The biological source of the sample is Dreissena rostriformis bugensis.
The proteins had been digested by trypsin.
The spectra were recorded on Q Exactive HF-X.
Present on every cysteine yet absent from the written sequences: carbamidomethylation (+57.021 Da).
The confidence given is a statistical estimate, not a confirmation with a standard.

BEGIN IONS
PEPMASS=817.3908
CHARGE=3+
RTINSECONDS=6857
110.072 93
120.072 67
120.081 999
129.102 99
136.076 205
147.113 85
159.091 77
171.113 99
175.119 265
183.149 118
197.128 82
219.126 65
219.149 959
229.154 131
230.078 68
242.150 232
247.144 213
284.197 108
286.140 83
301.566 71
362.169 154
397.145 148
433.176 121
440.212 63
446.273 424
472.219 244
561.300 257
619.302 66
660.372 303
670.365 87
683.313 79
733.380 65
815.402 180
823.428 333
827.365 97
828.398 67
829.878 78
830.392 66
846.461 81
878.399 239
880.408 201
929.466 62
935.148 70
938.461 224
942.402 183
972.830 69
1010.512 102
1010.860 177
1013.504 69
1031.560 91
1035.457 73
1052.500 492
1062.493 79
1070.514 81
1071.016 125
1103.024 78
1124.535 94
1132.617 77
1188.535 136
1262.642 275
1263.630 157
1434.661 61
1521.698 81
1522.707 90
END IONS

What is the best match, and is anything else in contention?
FVDGLM(+15.99)IHSGN(+0.98)PINDYVDTAVR, probability 95%

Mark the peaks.
110.07 [imm(H)]; 120.08 [imm(F)]; 136.08 [imm(Y)]; 171.11 [int GL]; 175.12 [y1]; 219.15 [a2]; 230.08 [int ND]; 247.14 [b2]; 286.14 [int DGL]; 362.17 [b3]; 397.15 [int HSGN(+0.98)]; 433.18 [int DGLM(+15.99)]; 440.21 [int N(+0.98)PIN]; 446.27 [y4]; 561.30 [y5]; 660.37 [y6]; 823.43 [y7]; 829.88 [y15^2+]; 929.47 [b8]; 938.46 [y8]; 1035.46 [y9-NH3]; 1052.50 [y9]; 1124.54 [b11-CH4SO]; 1188.54 [b11]; 1262.64 [y11]; 1434.66 [y13]; 1521.70 [y14]; 1522.71 [y14 13C]

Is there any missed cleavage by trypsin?
Missed sites: 0.

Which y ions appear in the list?
y1, y4, y5, y6, y7, y8, y9, y11, y13, y14 and y15.